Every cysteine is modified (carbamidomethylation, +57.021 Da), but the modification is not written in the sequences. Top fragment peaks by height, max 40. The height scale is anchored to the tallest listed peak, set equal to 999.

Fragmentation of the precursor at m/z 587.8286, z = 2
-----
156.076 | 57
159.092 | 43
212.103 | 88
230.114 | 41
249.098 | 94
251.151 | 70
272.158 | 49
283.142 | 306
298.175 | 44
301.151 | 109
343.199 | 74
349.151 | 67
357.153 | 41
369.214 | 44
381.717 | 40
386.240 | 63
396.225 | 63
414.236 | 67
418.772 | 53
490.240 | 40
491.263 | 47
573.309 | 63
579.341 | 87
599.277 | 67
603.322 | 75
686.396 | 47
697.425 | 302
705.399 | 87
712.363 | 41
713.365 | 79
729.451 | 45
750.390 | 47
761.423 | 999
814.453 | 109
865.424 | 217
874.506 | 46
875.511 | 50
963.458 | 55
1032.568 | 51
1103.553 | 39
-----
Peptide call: AASALPALVM(ox)SK
ID confidence: medium
Measured neutral mass: 1173.643 Da
Peaks accounted for:
b(3)-H2O+	212.10
b(3)+	230.11
b(4)-H2O+	283.14
b(4)+	301.15
internal ASAL	343.20
internal SALP	369.21
a(5)+	386.24
b(5)-H2O+	396.23
b(5)+	414.24
y(7)-CH4SO+	697.43
y(7)+	761.42
y(8)+	874.51
y(8)+ isotope	875.51
y(10)+	1032.57

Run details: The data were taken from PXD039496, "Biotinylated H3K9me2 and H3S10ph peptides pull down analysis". Sample source (organism): Mus musculus. Sample conditions: strain: EGFP-SSC cell line; material: spermatogonial stem cell lysate; treatment: H3S10ph peptide bait; time: 48 h differentiation co-culture; extract: biotin-streptavidin peptide pull-down, on-bead digest. Enzymatic digestion was performed using trypsin. The peptides were measured on Orbitrap Fusion Lumos. Fragments with a clear isotope pattern were recalculated as singly charged ions.